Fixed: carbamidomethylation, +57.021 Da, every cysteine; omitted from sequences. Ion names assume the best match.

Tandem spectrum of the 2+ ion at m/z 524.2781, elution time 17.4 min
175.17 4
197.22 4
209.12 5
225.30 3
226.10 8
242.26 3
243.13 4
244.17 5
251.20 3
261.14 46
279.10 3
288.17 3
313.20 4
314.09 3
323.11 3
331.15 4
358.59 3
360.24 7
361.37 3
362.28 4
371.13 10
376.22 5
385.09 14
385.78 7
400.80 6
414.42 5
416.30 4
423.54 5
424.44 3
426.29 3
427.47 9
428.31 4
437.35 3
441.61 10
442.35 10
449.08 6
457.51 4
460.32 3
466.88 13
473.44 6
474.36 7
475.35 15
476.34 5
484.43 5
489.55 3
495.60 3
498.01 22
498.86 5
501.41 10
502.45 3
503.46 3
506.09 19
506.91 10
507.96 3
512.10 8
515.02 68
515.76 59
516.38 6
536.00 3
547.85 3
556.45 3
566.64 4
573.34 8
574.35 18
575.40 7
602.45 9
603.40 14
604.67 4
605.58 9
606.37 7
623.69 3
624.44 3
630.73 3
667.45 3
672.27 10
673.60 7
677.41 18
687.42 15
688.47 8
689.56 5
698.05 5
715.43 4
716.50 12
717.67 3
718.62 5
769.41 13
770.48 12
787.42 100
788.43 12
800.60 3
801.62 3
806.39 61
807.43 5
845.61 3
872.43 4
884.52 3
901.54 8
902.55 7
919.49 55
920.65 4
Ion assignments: y2+ at 261.14; y3+ at 376.22; y4+ at 475.35; y6+ at 677.41; y7+ at 806.39; y8+ at 919.49; b2+ at 242.26; b3+ at 371.13; b4+ at 442.35; b5+ at 573.34; b6+ at 672.27; b7+ at 787.42; b7-H2O+ at 769.41; b8-NH3+ at 884.52; precursor-H2O++ at 515.02; y4+ 13C at 476.34; b7+ 13C at 788.43; y7+ 13C at 807.43; y8+ 13C at 920.65
Interpretation: KIEAMVDNK [99%]
Mods: none
Molecular formula: C44H78N12O15S
Calculated mass: 1046.5430 Da
Explained intensity: 45%
Backbone bonds with an ion: 7 of 8
Protein: Uncharacterized protein (NWMN_1187, A0A0H3KCG1)
Location: 140-148
Measured neutral mass: 1046.542 Da
Order not fixed by the main ion series: N8-K9

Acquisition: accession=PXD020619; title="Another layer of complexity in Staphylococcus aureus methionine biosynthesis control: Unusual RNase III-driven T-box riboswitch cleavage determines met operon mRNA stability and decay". Species: Staphylococcus aureus subsp. aureus str. Newman. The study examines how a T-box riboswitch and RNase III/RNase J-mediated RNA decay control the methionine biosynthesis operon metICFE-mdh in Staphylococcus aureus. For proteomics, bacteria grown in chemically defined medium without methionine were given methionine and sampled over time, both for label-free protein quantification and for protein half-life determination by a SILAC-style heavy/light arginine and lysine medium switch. Sample details: strain: Newman; material: cells; medium: chemically defined medium without methionine; treatment: methionine addition after methionine deprivation; dose: 10 mM methionine; time: 240 min after methionine addition; method: Orbitrap Elite, label-free. Enzyme used for proteolysis: trypsin. Method used for fragmentation: CID. Fragment masses are of low resolution, good to about 0.5 m/z.